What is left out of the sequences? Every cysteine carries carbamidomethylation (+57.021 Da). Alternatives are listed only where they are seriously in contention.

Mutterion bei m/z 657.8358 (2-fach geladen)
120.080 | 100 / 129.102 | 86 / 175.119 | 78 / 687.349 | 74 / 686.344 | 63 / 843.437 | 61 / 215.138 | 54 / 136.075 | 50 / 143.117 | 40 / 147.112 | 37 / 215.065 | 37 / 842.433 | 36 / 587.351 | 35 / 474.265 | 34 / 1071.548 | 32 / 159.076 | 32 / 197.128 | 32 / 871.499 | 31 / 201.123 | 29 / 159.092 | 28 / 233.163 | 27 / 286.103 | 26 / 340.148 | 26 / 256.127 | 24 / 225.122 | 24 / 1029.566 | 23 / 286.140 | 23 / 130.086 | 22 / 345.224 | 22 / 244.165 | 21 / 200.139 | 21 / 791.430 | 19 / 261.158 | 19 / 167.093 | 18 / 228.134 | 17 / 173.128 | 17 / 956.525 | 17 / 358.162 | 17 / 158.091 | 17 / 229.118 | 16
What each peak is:
* 175.119 = y(1) +R
* 345.224 = y(3) +AV
* 474.265 = y(4) +E
* 587.351 = y(5) +I
* 871.499 = y(8) +GNI
* 1029.566 = y(10) +GT
* 215.065 = b(2) +[Formyl]-GE
* 286.103 = b(3) +A
* 158.091 = y(1)-NH3
Sequence: [Formyl]-GEAGTGNIIEAVR, 85%
Elemental formula: C54H91N17O21
Theoretical neutral mass: 1313.6575 Da
Mass error: -0.4 ppm
Backbone bonds with an ion: 7 of 12
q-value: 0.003

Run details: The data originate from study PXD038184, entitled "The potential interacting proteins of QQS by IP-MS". The origin of the sample is Arabidopsis thaliana. The study looks for proteins that interact with QQS during Arabidopsis pollen development. Anther proteins from wild type and from plants overexpressing tagged QQS (35S:QQS-Flag or 35S:QQS-GFP) at flower stages 12-15 were immunoprecipitated with anti-Flag or GFP-Trap beads and analysed by mass spectrometry. Enzymatic digestion was performed using trypsin. Acquisition details: instrument LTQ, fragmentation HCD.